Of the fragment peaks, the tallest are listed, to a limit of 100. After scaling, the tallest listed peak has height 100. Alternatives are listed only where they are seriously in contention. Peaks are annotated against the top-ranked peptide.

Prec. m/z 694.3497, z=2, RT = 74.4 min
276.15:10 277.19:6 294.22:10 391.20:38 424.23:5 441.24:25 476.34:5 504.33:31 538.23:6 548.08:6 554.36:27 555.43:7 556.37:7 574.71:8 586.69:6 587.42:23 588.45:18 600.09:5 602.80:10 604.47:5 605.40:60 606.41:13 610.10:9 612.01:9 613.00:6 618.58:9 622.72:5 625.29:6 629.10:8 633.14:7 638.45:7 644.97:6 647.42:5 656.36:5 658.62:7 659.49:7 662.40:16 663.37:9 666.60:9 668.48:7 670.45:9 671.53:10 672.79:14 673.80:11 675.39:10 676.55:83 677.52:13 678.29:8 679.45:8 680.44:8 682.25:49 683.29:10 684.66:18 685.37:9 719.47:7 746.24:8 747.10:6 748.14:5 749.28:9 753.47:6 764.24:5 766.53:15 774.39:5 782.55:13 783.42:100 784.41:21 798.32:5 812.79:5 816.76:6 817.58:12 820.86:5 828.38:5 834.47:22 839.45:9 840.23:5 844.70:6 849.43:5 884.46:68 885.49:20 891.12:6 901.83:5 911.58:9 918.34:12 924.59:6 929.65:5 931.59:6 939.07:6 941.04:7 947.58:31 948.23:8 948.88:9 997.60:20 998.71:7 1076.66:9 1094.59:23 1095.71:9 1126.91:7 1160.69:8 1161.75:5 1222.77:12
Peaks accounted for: 783.42 (y_6); 884.46 (y_7); 605.40 (b_5); 682.25 (y_5); 391.20 (b_3); 947.58 (b_8); 504.33 (b_4); 554.36 (y_4); 441.24 (y_3); 587.42 (b_5-H2O); 1094.59 (b_9); 834.47 (b_7); 784.41 (y_6 M+1); 997.60 (y_8); 885.49 (y_7 M+1); 606.41 (b_5 M+1); 1222.77 (b_10); 683.29 (y_5 M+1); 276.15 (y_2-H2O); 294.22 (y_2); 1095.71 (b_9 M+1); 685.37 (precursor-H2O²⁺); 1076.66 (b_9-H2O); 1160.69 (y_9); 998.71 (y_8 M+1); 555.43 (y_4 M+1); 424.23 (y_3-NH3); 1161.75 (y_9 M+1); 929.65 (b_8-H2O); 476.34 (a_4)
Peptide matches:
  NLYLTTQLM(ox)QF, confident, 99%
Modifications: oxidation on M9
Elemental formula: C63H98N14O19S
Calculated mass: 1386.6853 Da
Error: -0.4 ppm
Matched intensity: 52%
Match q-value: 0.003
Cleavage: one end was not made by the enzyme
Residues whose order the peaks leave open: N1-L2

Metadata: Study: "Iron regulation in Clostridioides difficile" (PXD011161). Organism of origin: Clostridioides difficile 050-P50-2011. Proteins were subjected to digestion with trypsin. How were the spectra acquired? On LTQ Orbitrap Elite, using CID. The fragment scans are low resolution (about ±0.5 m/z).